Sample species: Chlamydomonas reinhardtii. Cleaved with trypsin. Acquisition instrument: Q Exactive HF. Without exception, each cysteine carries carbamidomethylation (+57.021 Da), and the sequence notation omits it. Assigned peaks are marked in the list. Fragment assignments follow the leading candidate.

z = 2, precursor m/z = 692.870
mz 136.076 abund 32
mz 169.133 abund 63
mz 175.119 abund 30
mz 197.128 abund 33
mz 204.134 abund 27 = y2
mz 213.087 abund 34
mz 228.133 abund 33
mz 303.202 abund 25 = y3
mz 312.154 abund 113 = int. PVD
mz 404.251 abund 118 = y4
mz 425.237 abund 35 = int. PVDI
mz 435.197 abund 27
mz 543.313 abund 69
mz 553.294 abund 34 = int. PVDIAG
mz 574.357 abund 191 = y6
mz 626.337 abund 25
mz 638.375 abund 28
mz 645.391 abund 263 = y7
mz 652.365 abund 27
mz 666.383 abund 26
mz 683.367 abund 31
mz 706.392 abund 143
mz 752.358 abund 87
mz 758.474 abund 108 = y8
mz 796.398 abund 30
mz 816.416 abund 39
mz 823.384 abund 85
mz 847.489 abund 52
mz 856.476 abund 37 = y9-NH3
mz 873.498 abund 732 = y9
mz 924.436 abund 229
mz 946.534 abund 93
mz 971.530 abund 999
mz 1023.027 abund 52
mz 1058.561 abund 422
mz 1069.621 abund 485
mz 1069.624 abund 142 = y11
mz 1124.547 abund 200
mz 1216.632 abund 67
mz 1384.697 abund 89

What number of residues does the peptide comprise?
Residues: 14.

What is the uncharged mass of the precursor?
(m/z − 1.00728) × 2 = 1383.725 Da.

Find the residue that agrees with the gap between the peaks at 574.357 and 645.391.
The residue mass of alanine (A) is 71.037, which matches the gap of 71.034.

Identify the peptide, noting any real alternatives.
EGEPVDIAGITVGK
Reliability: 0.99
Probably mixed in: VAGVSPPAPSLFSR [z=2] - y1 (175.119) | b3 (228.133) | y6 (706.392) | y9 (971.530) | y10 (1058.561)